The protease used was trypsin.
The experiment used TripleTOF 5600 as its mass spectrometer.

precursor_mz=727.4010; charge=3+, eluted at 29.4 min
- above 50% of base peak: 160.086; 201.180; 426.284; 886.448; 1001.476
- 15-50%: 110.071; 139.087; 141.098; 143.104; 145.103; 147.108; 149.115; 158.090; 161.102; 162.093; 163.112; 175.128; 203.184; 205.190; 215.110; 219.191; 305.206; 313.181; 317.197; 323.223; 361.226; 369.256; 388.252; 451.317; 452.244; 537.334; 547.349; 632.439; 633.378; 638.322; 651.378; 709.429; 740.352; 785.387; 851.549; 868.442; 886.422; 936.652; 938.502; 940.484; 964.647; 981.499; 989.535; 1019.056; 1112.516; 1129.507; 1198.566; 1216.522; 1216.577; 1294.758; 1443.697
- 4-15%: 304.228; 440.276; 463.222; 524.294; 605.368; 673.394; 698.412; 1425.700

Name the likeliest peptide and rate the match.
(itraq8)-K(itraq8)NISQDTFGTTFGR, 0.99

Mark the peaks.
  158.09 y1-17
  215.11 y2-17
  369.26 b1^2+
  426.28 b2^2+
  463.22 y4-17
  638.32 y6
  698.41 b7^2+
  785.39 y7
  851.55 b2
  868.44 y8-18
  886.45 y8
  936.65 a3
  964.65 b3
  1001.48 y9
  1112.52 y10-17
  1129.51 y10
  1198.57 y11-18
  1216.58 y11
  1294.76 b6
  1425.70 y13-18
  1443.70 y13

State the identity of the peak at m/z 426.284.
m/z 426.284 corresponds to b2^2+, i.e. the first 2 residues (KN), charge 2+.